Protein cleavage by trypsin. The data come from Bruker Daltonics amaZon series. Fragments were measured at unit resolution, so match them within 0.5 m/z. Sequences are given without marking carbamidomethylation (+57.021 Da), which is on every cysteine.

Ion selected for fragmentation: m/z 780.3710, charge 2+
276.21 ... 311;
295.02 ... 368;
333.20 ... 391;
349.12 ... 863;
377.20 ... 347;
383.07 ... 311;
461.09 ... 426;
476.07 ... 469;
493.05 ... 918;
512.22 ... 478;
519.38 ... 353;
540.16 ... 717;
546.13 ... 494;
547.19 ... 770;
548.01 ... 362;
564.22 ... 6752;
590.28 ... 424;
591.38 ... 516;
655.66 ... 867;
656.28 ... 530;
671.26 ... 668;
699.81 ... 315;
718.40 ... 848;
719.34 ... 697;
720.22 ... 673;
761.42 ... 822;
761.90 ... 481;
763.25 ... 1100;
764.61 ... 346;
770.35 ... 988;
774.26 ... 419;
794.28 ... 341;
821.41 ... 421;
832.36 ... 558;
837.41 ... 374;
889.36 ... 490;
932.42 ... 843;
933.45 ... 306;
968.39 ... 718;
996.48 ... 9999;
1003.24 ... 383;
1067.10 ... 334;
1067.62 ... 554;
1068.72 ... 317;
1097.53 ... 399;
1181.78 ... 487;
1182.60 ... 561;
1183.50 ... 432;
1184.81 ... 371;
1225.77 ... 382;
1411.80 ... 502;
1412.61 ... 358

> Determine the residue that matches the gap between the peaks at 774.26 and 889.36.
A difference of 115.10 is observed; it matches aspartate (D), residue mass 115.03.

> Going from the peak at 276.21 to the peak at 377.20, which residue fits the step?
The gap comes to 100.99. The residue that fits is threonine (T), residue mass 101.05.

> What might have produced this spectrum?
{"YSQNAPLDMYTEK": 0.99}

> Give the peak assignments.
276.21 -> y2, 377.20 -> y3, 476.07 -> b4-17, 493.05 -> b4, 540.16 -> y4, 546.13 -> b5-18, 547.19 -> b5-17, 548.01 -> b5-17 iso1, 564.22 -> b5, 591.38 -> y10^2, 655.66 -> y11^2, 671.26 -> y5, 774.26 -> b7, 889.36 -> b8, 996.48 -> y8, 1067.62 -> y9, 1068.72 -> y9 iso1

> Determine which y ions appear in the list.
y2, y3, y4, y5, y8, y9, y10 and y11.

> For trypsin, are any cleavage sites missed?
There are none.